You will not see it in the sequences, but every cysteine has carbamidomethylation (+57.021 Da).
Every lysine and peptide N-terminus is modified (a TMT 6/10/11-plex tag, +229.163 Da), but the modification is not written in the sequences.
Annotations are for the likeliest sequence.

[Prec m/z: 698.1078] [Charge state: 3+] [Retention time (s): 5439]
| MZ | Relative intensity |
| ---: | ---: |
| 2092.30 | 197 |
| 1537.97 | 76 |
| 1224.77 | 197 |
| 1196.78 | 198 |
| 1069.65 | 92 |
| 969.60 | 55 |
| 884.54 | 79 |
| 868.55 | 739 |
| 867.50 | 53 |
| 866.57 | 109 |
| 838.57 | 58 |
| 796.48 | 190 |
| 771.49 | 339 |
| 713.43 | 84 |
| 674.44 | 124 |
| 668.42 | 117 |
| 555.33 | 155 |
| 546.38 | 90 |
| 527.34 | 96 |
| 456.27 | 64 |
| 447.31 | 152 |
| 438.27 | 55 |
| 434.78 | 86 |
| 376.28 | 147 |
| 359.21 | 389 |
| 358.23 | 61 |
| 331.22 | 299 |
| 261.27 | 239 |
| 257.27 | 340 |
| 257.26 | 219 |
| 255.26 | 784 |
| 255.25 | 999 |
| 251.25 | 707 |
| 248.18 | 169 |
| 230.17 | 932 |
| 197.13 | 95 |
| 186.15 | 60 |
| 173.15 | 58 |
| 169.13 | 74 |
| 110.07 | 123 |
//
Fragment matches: 230.17: whole tag, 868.55: y7, 359.21: b1, 771.49: y6, 331.22: a1, 1196.78: a7, 1224.77: b7, 2092.30: prec, 796.48: b5, 555.33: b3, 447.31: y2, 376.28: y1, 674.44: y5, 668.42: b4, 866.57: int. PVLQAK, 527.34: a3, 546.38: y3, 434.78: y7^2, 1537.97: y11, 456.27: b2, 438.27: int. PVLQ
Best candidate: EPVLQAKPPGAVAK [99%]
Modified residues: only the fixed ones
Calculated mass: 2091.3024 Da
Explained intensity: 52%
Bonds covered: 11 of 13
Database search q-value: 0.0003
Protein match: NADH dehydrogenase [ubiquinone] 1 beta subcomplex subunit 6 (A0A3Q2CAW2)
Organism: Cyprinodon variegatus
Measured neutral mass: 2091.302 Da
Stretches of unproven order: A6-K7, G10-A11

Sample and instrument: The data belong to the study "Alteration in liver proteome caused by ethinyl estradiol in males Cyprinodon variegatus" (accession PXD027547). Sample species: Cyprinodon variegatus. Sample conditions: run type: fraction series; material: liver; sex: male; TMT mix: 5 ethinyl estradiol 100 ng/L pools and 5 solvent control (DMSO) pools; time: 7 days exposure. Cleavage enzyme: trypsin. Acquisition was done on LTQ Orbitrap Elite.